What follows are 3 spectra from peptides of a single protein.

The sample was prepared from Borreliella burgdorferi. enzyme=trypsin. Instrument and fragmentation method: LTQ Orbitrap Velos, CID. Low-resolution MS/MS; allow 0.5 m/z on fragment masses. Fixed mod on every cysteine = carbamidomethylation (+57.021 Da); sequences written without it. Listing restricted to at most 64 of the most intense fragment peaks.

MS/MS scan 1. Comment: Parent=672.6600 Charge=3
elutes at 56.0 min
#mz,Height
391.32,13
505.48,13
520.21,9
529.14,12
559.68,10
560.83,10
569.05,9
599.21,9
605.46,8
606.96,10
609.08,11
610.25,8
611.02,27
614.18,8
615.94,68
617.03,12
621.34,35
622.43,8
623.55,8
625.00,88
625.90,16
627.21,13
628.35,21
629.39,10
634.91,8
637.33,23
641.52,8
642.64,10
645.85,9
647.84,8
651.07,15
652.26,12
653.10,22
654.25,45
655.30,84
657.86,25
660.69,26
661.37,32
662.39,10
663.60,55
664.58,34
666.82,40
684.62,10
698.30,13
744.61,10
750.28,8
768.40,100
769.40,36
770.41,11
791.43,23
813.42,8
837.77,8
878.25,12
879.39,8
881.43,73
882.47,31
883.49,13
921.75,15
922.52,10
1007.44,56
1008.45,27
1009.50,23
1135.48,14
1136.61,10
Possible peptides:
#1 GERGEVYSEKLFTESER, probability 99%
Explained peaks:
391.32,y3
505.48,y8^2
520.21,y4
611.02,y15^3
615.94,b11-18^2
621.34,y5
622.43,y5 13C
625.00,b11^2
628.35,b6
629.39,b6 13C
666.82,precursor-18^3
698.30,b12^2
744.61,y12^2
750.28,y6-18
768.40,y6
769.40,y6 13C
791.43,b7
813.42,b14^2
837.77,y14^2
881.43,y7
882.47,y7 13C
921.75,b16^2
1007.44,b9
1008.45,b9 13C

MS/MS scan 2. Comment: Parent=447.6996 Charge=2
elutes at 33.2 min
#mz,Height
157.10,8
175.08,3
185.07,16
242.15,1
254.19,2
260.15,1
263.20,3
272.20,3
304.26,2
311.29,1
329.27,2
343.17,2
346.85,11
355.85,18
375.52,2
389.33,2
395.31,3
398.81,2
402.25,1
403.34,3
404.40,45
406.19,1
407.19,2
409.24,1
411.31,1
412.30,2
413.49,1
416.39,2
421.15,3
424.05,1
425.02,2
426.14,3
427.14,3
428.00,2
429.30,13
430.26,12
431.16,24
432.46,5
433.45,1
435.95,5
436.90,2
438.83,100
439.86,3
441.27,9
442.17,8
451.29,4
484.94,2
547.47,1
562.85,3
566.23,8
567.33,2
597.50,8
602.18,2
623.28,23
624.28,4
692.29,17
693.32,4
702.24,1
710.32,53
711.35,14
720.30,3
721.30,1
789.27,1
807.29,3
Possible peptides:
#1 SPSGDFER, probability 99%
Explained peaks:
175.08,y1
185.07,b2
254.19,b3-18
272.20,b3
304.26,y2
346.85,y6-18^2
355.85,y6^2
404.40,y7^2
426.14,b5-18
438.83,precursor-18^2
451.29,y3
566.23,y4
567.33,y4 13C
623.28,y5
624.28,y5 13C
692.29,y6-18 or a7
710.32,y6
711.35,y6 13C
720.30,b7
721.30,b7 13C
807.29,y7

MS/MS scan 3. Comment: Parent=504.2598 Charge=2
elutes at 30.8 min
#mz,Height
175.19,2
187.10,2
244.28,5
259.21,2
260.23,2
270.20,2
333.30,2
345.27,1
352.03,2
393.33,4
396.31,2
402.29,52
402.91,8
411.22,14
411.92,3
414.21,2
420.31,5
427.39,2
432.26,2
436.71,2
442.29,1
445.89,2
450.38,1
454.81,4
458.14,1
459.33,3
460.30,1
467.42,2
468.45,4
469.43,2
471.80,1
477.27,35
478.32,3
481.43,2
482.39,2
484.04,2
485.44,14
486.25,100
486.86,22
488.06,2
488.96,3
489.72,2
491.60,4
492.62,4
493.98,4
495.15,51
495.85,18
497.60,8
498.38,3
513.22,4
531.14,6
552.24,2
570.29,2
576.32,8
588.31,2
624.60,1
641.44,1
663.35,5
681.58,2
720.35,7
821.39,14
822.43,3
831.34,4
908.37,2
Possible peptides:
#1 VSTGSVGSSAR, probability 99%
Explained peaks:
187.10,b2
260.23,a3
333.30,y3
402.29,y9-18^2 or y4-18
411.22,y9^2
414.21,b5-18
420.31,y4
432.26,b5
454.81,y10^2
459.33,y5-18
477.27,y5
478.32,y5 13C
495.15,precursor-18^2
513.22,b6-18
531.14,b6
576.32,y6
663.35,y7
720.35,y8
821.39,y9
822.43,y9 13C
908.37,y10

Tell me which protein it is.
Transcriptional/translational repressor BpuR (bpuR, O51076).

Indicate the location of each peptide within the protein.
GERGEVYSEKLFTESER (2-18), SPSGDFER (42-49), VSTGSVGSSAR (77-87).

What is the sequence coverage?
The sequence coverage is 36 of 122 residues, equal to 30%.